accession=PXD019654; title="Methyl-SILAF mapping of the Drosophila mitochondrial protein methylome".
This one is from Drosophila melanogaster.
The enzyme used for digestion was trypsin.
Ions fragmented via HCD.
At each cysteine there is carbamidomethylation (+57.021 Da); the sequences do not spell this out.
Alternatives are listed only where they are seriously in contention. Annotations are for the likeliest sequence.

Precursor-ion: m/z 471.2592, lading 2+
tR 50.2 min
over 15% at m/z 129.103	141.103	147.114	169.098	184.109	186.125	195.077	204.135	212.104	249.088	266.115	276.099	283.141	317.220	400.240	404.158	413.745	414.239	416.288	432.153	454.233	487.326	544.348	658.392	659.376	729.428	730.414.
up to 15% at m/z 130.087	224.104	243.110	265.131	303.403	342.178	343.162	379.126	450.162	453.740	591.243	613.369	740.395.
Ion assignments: 147.114 [y1 +K]; 204.135 [y2 +G]; 317.220 [y3 +I]; 416.288 [y4 +V]; 487.326 [y5 +A]; 544.348 [y6 +G]; 659.376 [y7 +N(deam)]; 730.414 [y8 +A]; 414.239 [y9²⁺ +P]; 212.104 [b2 +NP]; 283.141 [b3 +A]; 129.103 [y1-H2O]; 130.087 [y1-NH3]; 186.125 [y2-H2O]; 195.077 [b2-NH3]; 265.131 [b3-H2O]; 266.115 [b3-NH3]; 184.109 [a2]; 141.103 [int PA-CO]; 169.098 [int PA]; 343.162 [int N(deam)GAV]
Shortlist:
1. NPAN(deam)GAVIGK - 99%
Mods: deamidation on N4
Elemental formula: C40H68N12O14
Calculated mass: 940.4978 Da
Precursor mass error: +6.4 ppm
Matched intensity: 69%
Protein: Succinate-semialdehyde dehydrogenase (Ssadh, Q9VBP6)
Observed mass: 940.504 Da